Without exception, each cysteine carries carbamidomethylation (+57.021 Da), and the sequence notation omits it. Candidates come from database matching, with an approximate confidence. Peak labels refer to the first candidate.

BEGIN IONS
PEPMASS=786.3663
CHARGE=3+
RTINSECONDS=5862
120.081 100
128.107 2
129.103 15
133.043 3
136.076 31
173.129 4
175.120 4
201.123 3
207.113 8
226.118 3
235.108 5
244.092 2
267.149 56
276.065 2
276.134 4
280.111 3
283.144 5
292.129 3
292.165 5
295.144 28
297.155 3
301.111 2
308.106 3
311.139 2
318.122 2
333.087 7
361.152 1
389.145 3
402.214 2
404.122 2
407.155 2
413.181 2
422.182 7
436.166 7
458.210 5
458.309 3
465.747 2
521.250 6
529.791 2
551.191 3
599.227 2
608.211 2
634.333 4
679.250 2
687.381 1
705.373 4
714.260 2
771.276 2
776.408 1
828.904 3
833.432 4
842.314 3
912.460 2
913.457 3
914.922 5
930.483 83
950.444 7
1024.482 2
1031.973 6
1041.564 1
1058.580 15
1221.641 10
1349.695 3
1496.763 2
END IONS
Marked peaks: 120.081 is F immonium, 133.043 is C(cam) immonium, 136.076 is Y immonium, 175.120 is y1, 207.113 is YA-CO internal, 226.118 is PGA internal, 235.108 is YA internal, 244.092 is AGD internal, 267.149 is a2, 276.065 is DC internal, 276.134 is FQ internal, 280.111 is CF-CO internal, 283.144 is FY-CO internal, 292.129 is QY internal, 292.165 is YK internal, 295.144 is b2, 297.155 is PGAA internal, 308.106 is CF internal, 311.139 is FY internal, 318.122 is y2-NH3, 333.087 is GDC internal, 404.122 is AGDC internal, 407.155 is YAGD internal, 422.182 is y3, 436.166 is CFQ internal, 458.210 is b3, 465.747 is y9^2, 521.250 is y4, 529.791 is y10^2, 551.191 is DCFQ internal, 599.227 is CFQY internal, 634.333 is y5, 705.373 is y6, 776.408 is y7, 828.904 is y14^2, 833.432 is y8, 912.460 is y9-H2O, 913.457 is y9-NH3, 914.922 is y16^2, 930.483 is y9, 950.444 is y17^2, 1031.973 is y18^2, 1041.564 is y10-NH3, 1058.580 is y10, 1221.641 is y11, 1349.695 is y12, 1496.763 is y13
Shortlist:
- FFYAGDCFQYKPGAAIVSCR - 99%
Mods: only the fixed ones; Intensity explained: 90%; Bonds covered: 16 of 19; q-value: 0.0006; Order taken from the database: G5-D6, S18-C19

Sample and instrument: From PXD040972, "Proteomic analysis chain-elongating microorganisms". Sample conditions: organism: Clostridium kluyveri-dominated enrichment culture; material: cell pellet; medium: mineral medium. The proteins underwent trypsin digestion. Run on Q Exactive, fragmented with HCD.